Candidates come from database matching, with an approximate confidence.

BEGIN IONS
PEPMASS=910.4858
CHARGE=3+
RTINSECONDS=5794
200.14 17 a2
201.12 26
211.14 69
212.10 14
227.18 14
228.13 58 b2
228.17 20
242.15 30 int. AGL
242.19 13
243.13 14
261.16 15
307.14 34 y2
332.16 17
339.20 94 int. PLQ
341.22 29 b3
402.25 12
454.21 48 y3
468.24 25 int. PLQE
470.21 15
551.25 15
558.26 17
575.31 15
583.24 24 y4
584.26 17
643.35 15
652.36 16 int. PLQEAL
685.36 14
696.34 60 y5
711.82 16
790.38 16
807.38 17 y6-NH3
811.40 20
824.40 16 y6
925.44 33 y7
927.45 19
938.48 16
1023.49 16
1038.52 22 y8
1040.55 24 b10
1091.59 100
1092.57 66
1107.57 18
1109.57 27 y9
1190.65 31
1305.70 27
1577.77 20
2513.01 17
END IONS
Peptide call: LNLVC[Carbamidomethyl]QLAAGLPLQEALTQLEFC[Carbamidomethyl]K
Match probability: 0.90
PTMs: carbamidomethylation on C5 and carbamidomethylation on C23 | Formula: C121H201N31O36S2 | Error: +2.3 ppm | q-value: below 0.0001 | Organism: Phaeodactylum tricornutum | Order not shown by the fragments: L1-N2, V4-G10, L11-E15, C23-K24

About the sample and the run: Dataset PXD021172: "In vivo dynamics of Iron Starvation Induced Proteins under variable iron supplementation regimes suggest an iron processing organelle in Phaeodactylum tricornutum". The sample under study is from Phaeodactylum tricornutum. The sample: material: cells. Enzyme: trypsin. Data were collected on Q Exactive Plus.